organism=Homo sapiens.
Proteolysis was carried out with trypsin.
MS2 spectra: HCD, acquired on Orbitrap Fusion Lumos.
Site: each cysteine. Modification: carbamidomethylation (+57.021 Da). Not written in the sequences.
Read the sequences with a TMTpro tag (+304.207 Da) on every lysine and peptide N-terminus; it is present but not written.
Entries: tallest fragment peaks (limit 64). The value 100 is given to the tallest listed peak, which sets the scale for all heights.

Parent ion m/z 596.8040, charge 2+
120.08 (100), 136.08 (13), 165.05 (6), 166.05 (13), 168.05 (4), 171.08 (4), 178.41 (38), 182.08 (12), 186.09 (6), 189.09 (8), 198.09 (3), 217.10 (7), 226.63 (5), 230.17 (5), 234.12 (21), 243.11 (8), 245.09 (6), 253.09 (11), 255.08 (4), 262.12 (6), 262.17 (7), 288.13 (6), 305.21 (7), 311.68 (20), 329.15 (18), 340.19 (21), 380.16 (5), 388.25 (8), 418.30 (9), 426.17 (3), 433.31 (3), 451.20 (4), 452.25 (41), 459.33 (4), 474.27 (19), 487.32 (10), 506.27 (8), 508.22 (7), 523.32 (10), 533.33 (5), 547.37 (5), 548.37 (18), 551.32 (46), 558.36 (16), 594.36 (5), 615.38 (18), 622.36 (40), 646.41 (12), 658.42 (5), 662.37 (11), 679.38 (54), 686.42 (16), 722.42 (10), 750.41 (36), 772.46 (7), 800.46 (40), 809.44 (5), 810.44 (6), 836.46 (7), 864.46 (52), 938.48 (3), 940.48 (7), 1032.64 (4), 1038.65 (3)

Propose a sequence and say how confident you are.
M(ox)VAGANFY, high

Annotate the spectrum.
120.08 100 immonium F
136.08 13 immonium Y
165.05 6 ?
166.05 13 ?
168.05 4 ?
171.08 4 ?
178.41 38 ?
182.08 12 y1
186.09 6 int AN
189.09 8 ?
198.09 3 ?
217.10 7 ?
226.63 5 ?
230.17 5 ?
234.12 21 int NF-CO
243.11 8 int GAN
245.09 6 ?
253.09 11 ?
255.08 4 ?
262.12 6 int NF
262.17 7 ?
288.13 6 ?
305.21 7 intact tag
311.68 20 ?
329.15 18 y2
340.19 21 ?
380.16 5 ?
388.25 8 ?
418.30 9 ?
426.17 3 y3-NH3
433.31 3 ?
451.20 4 ?
452.25 41 b1
459.33 4 ?
474.27 19 ?
487.32 10 b2-CH4SO
506.27 8 ?
508.22 7 ?
523.32 10 a2
533.33 5 ?
547.37 5 ?
548.37 18 ?
551.32 46 b2
558.36 16 b3-CH4SO
594.36 5 a3
615.38 18 b4-CH4SO
622.36 40 b3
646.41 12 ?
658.42 5 ?
662.37 11 ?
679.38 54 b4
686.42 16 b5-CH4SO
722.42 10 a5
750.41 36 b5
772.46 7 ?
800.46 40 b6-CH4SO
809.44 5 ?
810.44 6 ?
836.46 7 a6
864.46 52 b6
938.48 3 ?
940.48 7 ?
1032.64 4 ?
1038.65 3 ?

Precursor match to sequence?
The deviation from the calculated m/z of 596.8032 is +1.3 ppm.

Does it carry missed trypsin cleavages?
Count: 0.

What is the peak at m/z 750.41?
The peak at m/z 750.41 belongs to b5, i.e. the first 5 residues (MVAGA), charge 1+.